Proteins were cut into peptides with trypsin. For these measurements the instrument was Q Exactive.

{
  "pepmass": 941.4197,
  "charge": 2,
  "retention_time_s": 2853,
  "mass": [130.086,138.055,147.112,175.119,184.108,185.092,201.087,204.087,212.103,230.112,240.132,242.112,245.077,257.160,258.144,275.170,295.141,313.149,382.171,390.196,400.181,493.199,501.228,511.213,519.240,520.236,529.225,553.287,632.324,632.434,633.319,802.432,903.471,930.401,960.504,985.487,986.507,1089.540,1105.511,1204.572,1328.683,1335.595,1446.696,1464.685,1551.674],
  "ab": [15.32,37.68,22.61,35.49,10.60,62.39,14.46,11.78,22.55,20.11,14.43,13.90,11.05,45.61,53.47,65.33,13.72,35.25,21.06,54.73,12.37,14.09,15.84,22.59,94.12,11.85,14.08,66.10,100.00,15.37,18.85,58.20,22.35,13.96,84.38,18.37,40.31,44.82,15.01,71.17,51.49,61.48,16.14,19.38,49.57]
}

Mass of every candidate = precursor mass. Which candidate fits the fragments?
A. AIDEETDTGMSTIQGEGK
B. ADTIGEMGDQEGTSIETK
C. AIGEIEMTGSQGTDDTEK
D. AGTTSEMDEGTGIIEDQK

Candidate D, AGTTSEMDEGTGIIEDQK. Ion matches (b and y): 2 for A, 1 for B, 1 for C and 13 for D.

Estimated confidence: 99%
Fragment matches: {"y1-NH3": 130.09, "y1": 147.11, "b3-H2O": 212.10, "b3": 230.11, "int(DE)": 245.08, "y2-H2O": 257.16, "y2-NH3": 258.14, "y2": 275.17, "b4-H2O": 313.15, "y3": 390.20, "b5-H2O": 400.18, "y4-H2O": 501.23, "y4": 519.24, "b6-H2O": 529.23, "y5": 632.32, "y7": 802.43, "y8": 903.47, "y9": 960.50, "y10": 1089.54, "y11": 1204.57, "y12": 1335.60, "y14": 1551.67}